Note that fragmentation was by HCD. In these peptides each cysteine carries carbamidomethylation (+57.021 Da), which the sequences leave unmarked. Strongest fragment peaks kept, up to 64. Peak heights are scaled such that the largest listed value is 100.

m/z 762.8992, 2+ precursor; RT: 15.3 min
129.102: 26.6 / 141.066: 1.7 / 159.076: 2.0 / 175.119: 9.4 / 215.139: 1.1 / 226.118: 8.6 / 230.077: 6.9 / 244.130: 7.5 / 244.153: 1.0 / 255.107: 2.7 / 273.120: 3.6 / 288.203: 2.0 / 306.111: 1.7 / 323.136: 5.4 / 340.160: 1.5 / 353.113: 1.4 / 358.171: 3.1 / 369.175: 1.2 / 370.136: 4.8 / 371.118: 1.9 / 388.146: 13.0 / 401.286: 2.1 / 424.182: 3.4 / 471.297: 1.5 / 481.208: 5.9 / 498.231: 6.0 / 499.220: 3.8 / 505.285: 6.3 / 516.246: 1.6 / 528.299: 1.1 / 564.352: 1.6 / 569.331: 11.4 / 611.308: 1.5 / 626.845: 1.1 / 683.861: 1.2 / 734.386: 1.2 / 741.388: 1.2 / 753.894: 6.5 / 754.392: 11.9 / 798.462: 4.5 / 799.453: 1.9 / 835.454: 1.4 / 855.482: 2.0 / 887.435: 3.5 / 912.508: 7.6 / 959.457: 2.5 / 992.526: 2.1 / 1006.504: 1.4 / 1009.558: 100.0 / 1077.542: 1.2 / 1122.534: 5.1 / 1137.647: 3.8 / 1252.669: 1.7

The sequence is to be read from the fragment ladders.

Neutral mass 1523.784 Da (precursor m/z 762.8992, 2+).

y ions read from the C-terminal end; the starting point is water plus a proton (19.018):
y1 175.119: +156.101 = R
y2 288.203: +113.084 = L/I
y3 401.286: +113.083 = L/I
y4 564.352: +163.066 = Y
y6 798.462: +234.110 = a gap, perhaps A + Y, or F + S, or H + P
y7 855.482: +57.020 = G
y8 912.508: +57.026 = G
y9 1009.558: +97.050 = P
y10 1137.647: +128.089 = K
y11 1252.669: +115.022 = D
Remaining mass between the last y ion and MH+: 272.12 = an unresolved gap

b ladder, read from the N-terminal end, beginning with a proton (1.007):
b2 159.076: +158.069 = a gap, perhaps A + S, or G + T
b3 273.120: +114.044 = N
b4 388.146: +115.026 = D
b5 516.246: +128.100 = K

Together the steps give <gap 158.069>NDKPGG<gap 234.110>YLLR, with each open stretch written as its mass. Leu and Ile weigh the same, so both are written L.

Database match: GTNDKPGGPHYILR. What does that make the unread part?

158.069 Da is GT, whose residues add up to 158.069.
234.110 Da is PH, whose residues add up to 234.112.
Whole peptide: calculated 1523.784 Da, measured 1523.784.

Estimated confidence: confident
Peaks accounted for: 175.119 y1 | 288.203 y2 | 401.286 y3 | 564.352 y4 | 798.462 y6 | 855.482 y7 | 912.508 y8 | 1009.558 y9 | 505.285 y9 2+ | 1137.647 y10 | 569.331 y10 2+ | 1252.669 y11 | 626.845 y11 2+ | 683.861 y12 2+ | 734.386 y13 2+ | 159.076 b2 | 273.120 b3 | 388.146 b4 | 516.246 b5 | 992.526 y9-NH3 | 141.066 b2-H2O | 255.107 b3-H2O | 370.136 b4-H2O | 371.118 b4-NH3 | 498.231 b5-H2O | 499.220 b5-NH3 | 753.894 precursor-H2O 2+ | 754.392 precursor-NH3 2+ | 230.077 int. ND | 244.130 int. DK | 358.171 int. NDK